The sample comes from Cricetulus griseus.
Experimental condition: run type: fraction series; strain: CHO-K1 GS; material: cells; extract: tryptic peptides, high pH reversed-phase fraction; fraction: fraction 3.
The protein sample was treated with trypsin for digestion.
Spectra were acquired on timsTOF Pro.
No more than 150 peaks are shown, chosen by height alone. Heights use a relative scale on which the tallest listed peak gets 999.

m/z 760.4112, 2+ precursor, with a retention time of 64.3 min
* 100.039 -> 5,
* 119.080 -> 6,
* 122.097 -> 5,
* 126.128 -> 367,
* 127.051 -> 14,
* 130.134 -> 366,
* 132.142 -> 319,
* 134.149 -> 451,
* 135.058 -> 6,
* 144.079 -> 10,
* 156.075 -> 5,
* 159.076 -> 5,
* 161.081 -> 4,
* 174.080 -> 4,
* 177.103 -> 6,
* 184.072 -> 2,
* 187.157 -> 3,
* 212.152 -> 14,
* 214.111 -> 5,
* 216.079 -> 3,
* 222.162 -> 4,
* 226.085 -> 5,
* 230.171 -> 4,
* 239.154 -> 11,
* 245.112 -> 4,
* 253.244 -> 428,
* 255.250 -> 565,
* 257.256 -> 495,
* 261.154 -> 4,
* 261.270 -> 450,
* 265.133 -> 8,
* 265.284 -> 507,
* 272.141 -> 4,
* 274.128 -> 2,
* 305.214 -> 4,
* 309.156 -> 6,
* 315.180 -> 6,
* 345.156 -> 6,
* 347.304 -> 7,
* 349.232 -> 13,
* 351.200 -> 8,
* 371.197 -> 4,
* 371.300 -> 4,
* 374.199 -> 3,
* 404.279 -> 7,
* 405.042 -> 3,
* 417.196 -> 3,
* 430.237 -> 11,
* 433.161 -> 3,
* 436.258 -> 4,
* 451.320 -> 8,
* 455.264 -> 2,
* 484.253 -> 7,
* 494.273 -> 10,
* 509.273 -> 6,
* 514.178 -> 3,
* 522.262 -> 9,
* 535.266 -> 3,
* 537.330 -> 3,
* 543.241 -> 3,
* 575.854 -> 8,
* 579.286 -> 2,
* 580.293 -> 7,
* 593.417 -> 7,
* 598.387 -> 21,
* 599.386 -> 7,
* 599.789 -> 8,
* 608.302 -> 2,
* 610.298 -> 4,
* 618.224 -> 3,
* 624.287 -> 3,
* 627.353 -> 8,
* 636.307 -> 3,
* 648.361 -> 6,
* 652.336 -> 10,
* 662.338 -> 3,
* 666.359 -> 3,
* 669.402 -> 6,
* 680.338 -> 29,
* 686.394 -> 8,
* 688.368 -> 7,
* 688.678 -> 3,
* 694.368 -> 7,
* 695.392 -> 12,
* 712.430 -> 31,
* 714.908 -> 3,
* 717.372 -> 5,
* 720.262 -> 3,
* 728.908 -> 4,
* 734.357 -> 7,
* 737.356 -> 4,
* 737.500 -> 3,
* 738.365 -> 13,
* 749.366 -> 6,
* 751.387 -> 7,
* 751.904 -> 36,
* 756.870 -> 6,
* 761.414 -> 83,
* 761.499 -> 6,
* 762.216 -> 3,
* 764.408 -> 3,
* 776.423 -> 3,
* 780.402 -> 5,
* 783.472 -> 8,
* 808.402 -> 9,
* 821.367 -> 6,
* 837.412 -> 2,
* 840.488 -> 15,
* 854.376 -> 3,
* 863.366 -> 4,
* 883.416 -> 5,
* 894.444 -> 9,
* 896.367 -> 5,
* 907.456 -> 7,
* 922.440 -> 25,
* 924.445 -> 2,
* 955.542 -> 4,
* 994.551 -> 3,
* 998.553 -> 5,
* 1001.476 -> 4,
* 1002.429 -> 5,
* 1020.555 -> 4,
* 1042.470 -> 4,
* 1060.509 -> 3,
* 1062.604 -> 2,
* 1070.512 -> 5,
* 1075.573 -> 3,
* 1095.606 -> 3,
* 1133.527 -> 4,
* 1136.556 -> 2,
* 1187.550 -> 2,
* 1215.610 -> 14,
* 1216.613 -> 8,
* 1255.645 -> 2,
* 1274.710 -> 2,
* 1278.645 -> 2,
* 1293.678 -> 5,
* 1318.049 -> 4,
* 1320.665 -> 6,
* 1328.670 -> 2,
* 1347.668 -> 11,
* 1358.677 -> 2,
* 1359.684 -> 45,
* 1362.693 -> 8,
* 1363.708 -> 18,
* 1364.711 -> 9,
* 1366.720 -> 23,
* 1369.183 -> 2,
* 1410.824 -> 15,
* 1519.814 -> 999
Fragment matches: 451.320 = y1 +K[+304.2071]; 598.387 = y2 +F; 712.430 = y3 +N; 783.472 = y4 +A; 840.488 = y5 +G; 998.553 = y7 +GT; 522.262 = b2 +[+304.2071]-GC[+57.0215]; 579.286 = b3 +G; 680.338 = b4 +T; 737.356 = b5 +G; 922.440 = b7 +AN; 494.273 = a2; 652.336 = a4; 894.444 = a7; 751.904 = precursor-NH3^2; 1519.814 = precursor; 305.214 = intact tag; 126.128 = reporter ion; 130.134 = reporter ion; 132.142 = reporter ion; 134.149 = reporter ion; 599.386 = y2 13C
Top hit: [+304.2071]-GC[+57.0215]GTGANFK[+304.2071], probability 65%
Precursor neutral mass: 1518.808 Da